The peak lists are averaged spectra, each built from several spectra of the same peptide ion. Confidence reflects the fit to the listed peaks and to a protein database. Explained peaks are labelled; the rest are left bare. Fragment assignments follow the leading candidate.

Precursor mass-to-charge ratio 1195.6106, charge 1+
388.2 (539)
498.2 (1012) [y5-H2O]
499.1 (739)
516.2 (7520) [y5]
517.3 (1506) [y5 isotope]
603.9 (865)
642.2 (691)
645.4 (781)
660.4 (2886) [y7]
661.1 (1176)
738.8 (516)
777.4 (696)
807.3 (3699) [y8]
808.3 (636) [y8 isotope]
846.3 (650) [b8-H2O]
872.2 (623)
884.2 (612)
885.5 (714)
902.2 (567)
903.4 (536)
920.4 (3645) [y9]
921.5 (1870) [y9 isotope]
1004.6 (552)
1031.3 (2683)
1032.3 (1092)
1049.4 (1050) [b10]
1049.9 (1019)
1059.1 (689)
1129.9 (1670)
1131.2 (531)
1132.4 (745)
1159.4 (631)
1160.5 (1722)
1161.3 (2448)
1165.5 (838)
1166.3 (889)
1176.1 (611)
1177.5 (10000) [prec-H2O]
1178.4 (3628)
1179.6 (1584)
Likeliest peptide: FQLFGSPSGQK
P(correct): 0.99
Other contenders: none found
Chemical formula: C55H82N14O16
Calculated mass: 1194.6033 Da
Backbone bonds with an ion: 5 of 10
Taxon: Homo sapiens
Stretches of unproven order: F1-Q2, G5-S6, P7-Q10

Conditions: Species sampled: Homo sapiens. Fragmentation = CID. Expect fragment mass errors of up to 0.5 m/z.